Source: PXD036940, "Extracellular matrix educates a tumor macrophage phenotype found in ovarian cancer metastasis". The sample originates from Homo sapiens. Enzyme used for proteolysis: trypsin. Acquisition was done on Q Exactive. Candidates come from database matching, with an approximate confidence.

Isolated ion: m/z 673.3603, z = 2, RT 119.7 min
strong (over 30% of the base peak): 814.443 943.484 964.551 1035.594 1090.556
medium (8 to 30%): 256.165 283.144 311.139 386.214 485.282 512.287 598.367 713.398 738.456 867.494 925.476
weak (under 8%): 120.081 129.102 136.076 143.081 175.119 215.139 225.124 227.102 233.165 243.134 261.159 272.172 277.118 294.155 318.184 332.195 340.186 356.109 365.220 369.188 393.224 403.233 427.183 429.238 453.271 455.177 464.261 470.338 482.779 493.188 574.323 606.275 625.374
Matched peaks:
120.081: Imm-F
143.081: b1
175.119: y1
233.165: int(LF-CO)
256.165: b2
261.159: int(LF)
272.172: y2
277.118: int(FE)
369.188: y3-NH3
386.214: y3
403.233: b3
429.238: int(TDLV)
485.282: y4
598.367: y5
713.398: y6
814.443: y7
925.476: y8-H2O
943.484: y8
1090.556: y9
Ranked matches:
#1 [Carbamyl]-VLFETDLVNPR [85%]
Modified residues: carbamylation on the N-terminus; Calculated monoisotopic mass: 1344.7038 Da; Error: +1.7 ppm; Explained intensity: 64%; Bonds covered: 10 of 10; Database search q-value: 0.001; Protein: Nidogen-1 (NID1, P14543); Residues: 1057-1067; Precursor neutral mass: 1344.706 Da; Order not fixed by the main ion series: none